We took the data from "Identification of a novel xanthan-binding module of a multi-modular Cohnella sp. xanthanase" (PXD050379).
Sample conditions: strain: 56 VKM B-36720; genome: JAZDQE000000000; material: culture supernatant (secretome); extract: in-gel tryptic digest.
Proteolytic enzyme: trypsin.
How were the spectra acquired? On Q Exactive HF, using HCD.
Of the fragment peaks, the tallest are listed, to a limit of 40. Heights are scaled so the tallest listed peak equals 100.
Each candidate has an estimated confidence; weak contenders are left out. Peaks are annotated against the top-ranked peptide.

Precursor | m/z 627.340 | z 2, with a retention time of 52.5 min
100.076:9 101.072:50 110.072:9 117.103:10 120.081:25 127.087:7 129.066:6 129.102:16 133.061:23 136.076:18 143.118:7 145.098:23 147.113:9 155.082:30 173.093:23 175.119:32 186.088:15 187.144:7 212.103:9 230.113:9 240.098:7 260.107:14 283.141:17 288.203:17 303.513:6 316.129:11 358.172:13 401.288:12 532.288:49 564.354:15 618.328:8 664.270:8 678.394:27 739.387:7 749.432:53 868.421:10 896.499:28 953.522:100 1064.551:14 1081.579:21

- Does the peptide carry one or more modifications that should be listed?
  No, there is none to report.

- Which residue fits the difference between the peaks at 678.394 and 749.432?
  Observed 71.038, residue mass 71.037, matched to alanine (A).

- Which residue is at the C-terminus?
  R, that is, arginine.

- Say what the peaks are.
  175.119 y1 +R
288.203 y2 +L
401.288 y3 +L
564.354 y4 +Y
678.394 y5 +N
749.432 y6 +A
896.499 y7 +F
953.522 y8 +G
1081.579 y9 +Q
173.093 b2 +AT
358.172 b4 +QG
1064.551 y9-NH3
155.082 b2-H2O
283.141 b3-H2O
145.098 a2
618.328 precursor-H2O^2
186.088 internal QG
212.103 internal TQ-H2O
230.113 internal TQ
101.072 Q immonium
120.081 F immonium
136.076 Y immonium

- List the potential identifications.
  ATQGFANYLLR, confident

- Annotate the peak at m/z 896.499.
  The signal at m/z 896.499 corresponds to y7, namely the last 7 residues (FANYLLR), charge 1+.

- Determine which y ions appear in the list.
  y1, y2, y3, y4, y5, y6, y7, y8 and y9.

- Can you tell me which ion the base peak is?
  The signal at m/z 953.522 is annotated y8: the last 8 residues (GFANYLLR), charge 1+.

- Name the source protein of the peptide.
  Phosphoglucomutase (KB449_35455, A0ABT6TUQ0, Cohnella hashimotonis), residues 70 to 80.